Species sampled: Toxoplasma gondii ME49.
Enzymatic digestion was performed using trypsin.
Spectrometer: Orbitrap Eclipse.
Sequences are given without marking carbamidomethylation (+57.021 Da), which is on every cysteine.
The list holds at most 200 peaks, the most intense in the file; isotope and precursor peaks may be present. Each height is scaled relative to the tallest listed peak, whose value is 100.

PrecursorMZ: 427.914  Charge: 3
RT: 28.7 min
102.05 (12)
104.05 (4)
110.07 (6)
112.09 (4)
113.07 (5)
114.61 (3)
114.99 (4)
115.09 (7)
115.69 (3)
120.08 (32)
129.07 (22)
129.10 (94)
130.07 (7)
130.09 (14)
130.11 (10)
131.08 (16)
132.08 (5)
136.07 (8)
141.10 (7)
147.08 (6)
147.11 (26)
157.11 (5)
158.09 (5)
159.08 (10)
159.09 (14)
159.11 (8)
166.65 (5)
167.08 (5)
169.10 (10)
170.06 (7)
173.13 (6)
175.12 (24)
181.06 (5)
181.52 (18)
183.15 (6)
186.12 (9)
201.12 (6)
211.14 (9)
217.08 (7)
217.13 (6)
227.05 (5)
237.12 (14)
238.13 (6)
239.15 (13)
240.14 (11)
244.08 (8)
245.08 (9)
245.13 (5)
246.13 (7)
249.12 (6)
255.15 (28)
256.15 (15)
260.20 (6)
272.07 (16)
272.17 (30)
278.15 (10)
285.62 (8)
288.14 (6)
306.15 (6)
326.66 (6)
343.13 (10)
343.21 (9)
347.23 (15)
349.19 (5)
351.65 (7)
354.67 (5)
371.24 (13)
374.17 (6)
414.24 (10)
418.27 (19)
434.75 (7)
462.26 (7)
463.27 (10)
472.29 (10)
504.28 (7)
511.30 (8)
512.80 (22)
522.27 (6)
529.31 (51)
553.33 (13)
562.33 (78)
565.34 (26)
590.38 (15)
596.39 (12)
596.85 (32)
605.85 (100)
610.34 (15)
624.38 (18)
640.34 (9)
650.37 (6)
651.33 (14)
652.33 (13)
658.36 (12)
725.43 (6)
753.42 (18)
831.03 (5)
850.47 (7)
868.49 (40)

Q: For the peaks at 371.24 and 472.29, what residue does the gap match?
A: The spacing of 101.05 matches threonine (T), whose residue mass is 101.05.

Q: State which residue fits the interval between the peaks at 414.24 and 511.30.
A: Spacing 97.06 -> proline (P), residue mass 97.05.

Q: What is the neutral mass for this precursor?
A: With 1.00728 as the proton mass, (m/z − 1.00728) × 3 = 1280.720 Da.

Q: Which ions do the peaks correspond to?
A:
175.12  y1 +R
272.17  y2 +P
371.24  y3 +V
186.12  y3++
472.29  y4 +T
529.31  y5 +G
658.36  y6 +E
868.49  y8 +PL
434.75  y8++
512.80  y9++ +R
562.33  y10++ +V
605.85  y11++ +S
159.08  b2 +AS
414.24  b4 +VR
511.30  b5 +P
256.15  b5++
624.38  b6 +L
753.42  b7 +E
157.11  y1-H2O
158.09  y1-NH3
255.15  y2-NH3
640.34  y6-H2O
850.47  y8-H2O
504.28  y9-NH3++
553.33  y10-H2O++
596.85  y11-H2O++
240.14  b3-H2O
131.08  a2
596.39  a6
725.43  a7
173.13  TV-CO internal
183.15  PL-CO internal
201.12  TV internal
211.14  PL internal
343.21  SVR internal
102.05  imm. E
112.09  imm. R-NH3

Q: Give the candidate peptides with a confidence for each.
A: {"ASVRPLEGTVPR": 0.99}

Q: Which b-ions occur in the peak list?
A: b2, b4, b5, b6 and b7.

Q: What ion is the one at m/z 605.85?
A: Identity of m/z 605.85: y11++ - the last 11 residues (SVRPLEGTVPR), charge 2+.

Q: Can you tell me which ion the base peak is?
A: For m/z 605.85, the assignment is y11++: the last 11 residues (SVRPLEGTVPR), charge 2+.